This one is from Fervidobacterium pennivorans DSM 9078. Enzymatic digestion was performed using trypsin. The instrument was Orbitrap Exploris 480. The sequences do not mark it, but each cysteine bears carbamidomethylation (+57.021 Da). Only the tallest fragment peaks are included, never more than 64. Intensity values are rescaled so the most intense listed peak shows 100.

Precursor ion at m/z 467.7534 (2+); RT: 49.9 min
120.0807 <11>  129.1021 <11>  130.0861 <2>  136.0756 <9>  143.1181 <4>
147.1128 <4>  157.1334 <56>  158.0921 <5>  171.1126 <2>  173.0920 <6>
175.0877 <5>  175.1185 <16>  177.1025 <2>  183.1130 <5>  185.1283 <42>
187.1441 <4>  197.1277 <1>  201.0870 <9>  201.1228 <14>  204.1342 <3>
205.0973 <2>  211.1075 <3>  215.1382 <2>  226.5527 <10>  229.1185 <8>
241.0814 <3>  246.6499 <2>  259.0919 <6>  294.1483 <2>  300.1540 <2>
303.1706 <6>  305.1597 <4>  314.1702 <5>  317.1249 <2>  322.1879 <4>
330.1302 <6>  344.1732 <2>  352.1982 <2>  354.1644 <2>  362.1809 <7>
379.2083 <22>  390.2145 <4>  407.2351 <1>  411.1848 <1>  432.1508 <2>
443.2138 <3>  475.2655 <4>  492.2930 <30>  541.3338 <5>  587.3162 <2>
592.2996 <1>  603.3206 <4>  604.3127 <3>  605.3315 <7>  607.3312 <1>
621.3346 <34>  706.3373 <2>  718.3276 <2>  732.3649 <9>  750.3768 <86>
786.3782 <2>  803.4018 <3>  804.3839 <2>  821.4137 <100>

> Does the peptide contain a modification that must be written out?
No, none.

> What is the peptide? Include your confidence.
IAEELGFR - confident, 99%

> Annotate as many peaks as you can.
y7: 821.4137
y6: 750.3768
a2: 157.1334
b2: 185.1283
y5: 621.3346
y4: 492.2930
y3: 379.2083
y1: 175.1185
imm. F: 120.0807
y6-H2O: 732.3649
internal AE: 201.0870
y3-NH3: 362.1809
internal EE: 259.0919
internal AEE: 330.1302
internal AE-CO: 173.0920
y1-NH3: 158.0921
b3: 314.1702
internal LG-CO: 143.1181
y5-H2O: 603.3206
y2-NH3: 305.1597
y2: 322.1879
y4-NH3: 475.2655
y7-H2O: 803.4018
y5-NH3: 604.3127
internal EE-H2O: 241.0814
b4: 443.2138
internal LG: 171.1126
y7-NH3: 804.3839
internal GF: 205.0973
y4^2: 246.6499
internal GF-CO: 177.1025
internal ELG: 300.1540